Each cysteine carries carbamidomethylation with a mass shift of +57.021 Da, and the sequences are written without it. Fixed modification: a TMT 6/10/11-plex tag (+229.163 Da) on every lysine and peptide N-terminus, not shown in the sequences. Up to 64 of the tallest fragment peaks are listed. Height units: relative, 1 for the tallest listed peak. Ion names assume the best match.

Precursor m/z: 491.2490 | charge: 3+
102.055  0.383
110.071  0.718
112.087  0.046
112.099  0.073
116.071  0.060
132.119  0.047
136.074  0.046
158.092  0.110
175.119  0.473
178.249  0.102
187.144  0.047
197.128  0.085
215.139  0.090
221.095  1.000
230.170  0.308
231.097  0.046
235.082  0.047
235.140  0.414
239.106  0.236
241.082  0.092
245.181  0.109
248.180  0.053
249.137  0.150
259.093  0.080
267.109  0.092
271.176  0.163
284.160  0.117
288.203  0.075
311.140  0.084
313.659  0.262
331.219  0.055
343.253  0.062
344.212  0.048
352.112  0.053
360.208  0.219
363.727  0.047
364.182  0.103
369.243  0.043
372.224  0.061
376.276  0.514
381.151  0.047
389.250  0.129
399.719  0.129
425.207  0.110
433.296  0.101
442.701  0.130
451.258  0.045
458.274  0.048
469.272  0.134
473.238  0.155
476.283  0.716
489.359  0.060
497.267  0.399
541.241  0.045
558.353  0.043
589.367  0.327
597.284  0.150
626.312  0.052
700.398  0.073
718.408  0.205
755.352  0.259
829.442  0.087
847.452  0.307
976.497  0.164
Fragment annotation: y1 +R at 175.12, y2 +L at 288.20, b1 +N at 344.21, b2 +H[Oxidation] at 497.27, b2²⁺ at 249.14, b3 +E at 626.31, b3²⁺ at 313.66, b4 +E at 755.35, b5²⁺ +E at 442.70, y1-NH3 at 158.09, y2-NH3 at 271.18, a2 at 469.27, imm E at 102.06, imm H at 110.07, imm R-NH3 at 112.09, intact tag at 230.17
Leading candidate: NH[Oxidation]EEEVNSLR (low)
Measured neutral mass: 1470.725 Da

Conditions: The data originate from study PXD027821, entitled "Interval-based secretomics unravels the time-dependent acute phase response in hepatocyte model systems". The sample was sourced from Homo sapiens. Experimental condition: material: secretome (cell culture supernatant). Proteolysis was carried out with trypsin. The instrument was Q Exactive.